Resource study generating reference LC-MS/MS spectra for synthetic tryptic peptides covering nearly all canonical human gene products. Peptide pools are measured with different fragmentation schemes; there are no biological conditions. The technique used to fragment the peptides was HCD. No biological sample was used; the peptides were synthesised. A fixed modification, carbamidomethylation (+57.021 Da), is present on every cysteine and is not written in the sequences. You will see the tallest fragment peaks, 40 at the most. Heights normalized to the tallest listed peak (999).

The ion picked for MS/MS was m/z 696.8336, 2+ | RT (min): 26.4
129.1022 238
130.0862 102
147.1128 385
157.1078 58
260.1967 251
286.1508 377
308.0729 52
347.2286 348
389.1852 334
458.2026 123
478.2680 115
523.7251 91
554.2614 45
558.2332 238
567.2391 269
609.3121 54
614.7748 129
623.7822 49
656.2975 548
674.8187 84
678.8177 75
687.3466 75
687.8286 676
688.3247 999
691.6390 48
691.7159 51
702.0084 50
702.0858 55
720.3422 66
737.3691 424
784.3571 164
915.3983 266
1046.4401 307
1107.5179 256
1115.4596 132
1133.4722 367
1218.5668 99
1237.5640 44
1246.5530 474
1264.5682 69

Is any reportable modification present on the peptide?
No, none.

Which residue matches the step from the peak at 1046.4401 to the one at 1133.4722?
The residue mass of serine (S) is 87.0320, which matches the gap of 87.0321.

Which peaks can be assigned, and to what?
y1 +K 147.1128
y2 +L 260.1967
y3 +S 347.2286
y4 +M 478.2680
y5 +M 609.3121
y6 +Q 737.3691
y10 1107.5179
y10²⁺ 554.2614
b2 +RE 286.1508
b6 656.2975
b7 +Q 784.3571
b8 +M 915.3983
b8²⁺ 458.2026
b9 +M 1046.4401
b9²⁺ 523.7251
b10 +S 1133.4722
b10²⁺ 567.2391
b11 +L 1246.5530
b11²⁺ 623.7822
y1-H2O 129.1022
y1-NH3 130.0862
y6-NH3 720.3422
b10-H2O 1115.4596
b10-H2O²⁺ 558.2332
b11-H2O²⁺ 614.7748
a11 1218.5668
precursor-H2O²⁺ 687.8286
precursor-NH3²⁺ 688.3247

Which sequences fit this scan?
#1 REPGTDQMMSLK (99%)

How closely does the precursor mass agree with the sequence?
We calculate m/z 696.8341, so the error is -0.8 ppm.

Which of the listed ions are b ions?
b2, b6, b7, b8, b9, b10 and b11.

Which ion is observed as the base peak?
The peak at m/z 688.3247 is precursor-NH3²⁺: the whole peptide after loss of ammonia.